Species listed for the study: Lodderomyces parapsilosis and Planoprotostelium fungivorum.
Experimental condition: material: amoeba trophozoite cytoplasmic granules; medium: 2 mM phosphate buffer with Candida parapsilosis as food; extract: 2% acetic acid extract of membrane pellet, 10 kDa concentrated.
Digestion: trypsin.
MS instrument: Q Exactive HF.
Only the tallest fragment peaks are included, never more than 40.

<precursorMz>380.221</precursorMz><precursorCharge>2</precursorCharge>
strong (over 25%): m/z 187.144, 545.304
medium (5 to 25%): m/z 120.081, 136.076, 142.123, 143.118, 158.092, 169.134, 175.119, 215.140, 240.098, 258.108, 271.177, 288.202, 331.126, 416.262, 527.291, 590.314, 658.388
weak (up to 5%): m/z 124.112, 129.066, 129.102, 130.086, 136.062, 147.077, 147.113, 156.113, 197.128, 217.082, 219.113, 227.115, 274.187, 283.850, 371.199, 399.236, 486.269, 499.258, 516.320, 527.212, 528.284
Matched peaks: [(175.119, "y1"), (288.202, "y2"), (416.262, "y4"), (545.304, "y5"), (658.388, "y6"), (215.140, "b2"), (158.092, "y1-NH3"), (271.177, "y2-NH3"), (399.236, "y4-NH3"), (527.291, "y5-H2O"), (197.128, "b2-H2O"), (187.144, "a2"), (129.066, "int(GA)"), (240.098, "int(EGA-H2O)"), (258.108, "int(EGA)")]
Peptide: TLEGAIR, 0.50; or TIEGALR, 0.50
The I/L forms fit the peaks equally well.
Precursor neutral mass: 758.427 Da